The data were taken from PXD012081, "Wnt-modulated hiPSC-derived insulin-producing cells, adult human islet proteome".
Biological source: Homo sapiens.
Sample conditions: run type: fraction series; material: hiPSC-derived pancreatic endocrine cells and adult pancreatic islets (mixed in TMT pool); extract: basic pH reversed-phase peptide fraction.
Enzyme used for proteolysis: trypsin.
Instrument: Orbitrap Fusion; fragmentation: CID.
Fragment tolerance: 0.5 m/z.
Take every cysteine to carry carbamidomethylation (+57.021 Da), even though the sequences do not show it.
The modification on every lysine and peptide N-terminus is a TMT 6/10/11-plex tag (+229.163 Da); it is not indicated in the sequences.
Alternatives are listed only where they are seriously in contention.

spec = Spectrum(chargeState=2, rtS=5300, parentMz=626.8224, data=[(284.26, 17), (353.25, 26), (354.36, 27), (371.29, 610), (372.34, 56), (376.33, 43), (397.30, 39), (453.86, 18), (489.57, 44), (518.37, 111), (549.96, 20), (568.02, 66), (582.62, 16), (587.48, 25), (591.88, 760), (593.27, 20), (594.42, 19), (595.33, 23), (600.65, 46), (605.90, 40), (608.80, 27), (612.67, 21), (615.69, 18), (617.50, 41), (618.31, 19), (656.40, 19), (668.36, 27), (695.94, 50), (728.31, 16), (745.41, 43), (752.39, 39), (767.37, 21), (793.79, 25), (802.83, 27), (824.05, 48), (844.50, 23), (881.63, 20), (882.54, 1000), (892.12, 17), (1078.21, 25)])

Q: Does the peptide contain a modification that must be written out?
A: Modifications to report: none.

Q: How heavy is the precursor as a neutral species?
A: 1251.630 Da; that is (m/z − 1.00728) times 2.

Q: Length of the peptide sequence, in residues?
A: It has 8 residues.

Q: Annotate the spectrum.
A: 371.29 -> y3 +PVR | 668.36 -> b3 +MCF | 767.37 -> b4 +V | 882.54 -> b5 +D | 353.25 -> y3-H2O | 354.36 -> y3-NH3 | 372.34 -> y3 iso1

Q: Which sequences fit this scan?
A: MCFVDPVR - 98%

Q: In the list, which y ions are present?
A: y3.